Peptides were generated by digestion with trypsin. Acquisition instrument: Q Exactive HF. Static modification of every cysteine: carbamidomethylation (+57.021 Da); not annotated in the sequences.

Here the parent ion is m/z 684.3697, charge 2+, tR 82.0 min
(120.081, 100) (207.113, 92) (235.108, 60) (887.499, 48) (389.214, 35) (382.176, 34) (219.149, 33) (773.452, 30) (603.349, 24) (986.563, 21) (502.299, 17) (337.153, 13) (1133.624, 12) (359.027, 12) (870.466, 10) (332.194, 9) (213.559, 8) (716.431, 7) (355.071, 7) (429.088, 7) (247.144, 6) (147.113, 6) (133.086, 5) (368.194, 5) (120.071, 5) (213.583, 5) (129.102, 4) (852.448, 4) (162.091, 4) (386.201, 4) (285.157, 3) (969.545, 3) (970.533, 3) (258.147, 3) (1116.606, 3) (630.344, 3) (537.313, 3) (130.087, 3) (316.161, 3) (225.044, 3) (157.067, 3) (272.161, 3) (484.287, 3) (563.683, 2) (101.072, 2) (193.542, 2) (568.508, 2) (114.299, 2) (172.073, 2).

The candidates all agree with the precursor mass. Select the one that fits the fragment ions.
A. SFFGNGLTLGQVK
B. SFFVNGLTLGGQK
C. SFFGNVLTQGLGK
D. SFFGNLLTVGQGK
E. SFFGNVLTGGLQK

B fits best.

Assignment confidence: very high
Assignments: 101.072 is imm. Q, 120.081 is imm. F, 129.102 is y1-H2O, 130.087 is y1-NH3, 147.113 is y1, 172.073 is internal-NG, 207.113 is a2, 219.149 is internal-FV-CO, 235.108 is b2, 247.144 is internal-FV, 258.147 is y2-NH3, 272.161 is internal-GLT, 285.157 is internal-NGL, 332.194 is y3, 382.176 is b3, 386.201 is internal-NGLT, 389.214 is y4, 502.299 is y5, 603.349 is y6, 716.431 is y7, 773.452 is y8, 870.466 is y9-NH3, 887.499 is y9, 969.545 is y10-NH3, 986.563 is y10, 1116.606 is y11-NH3, 1133.624 is y11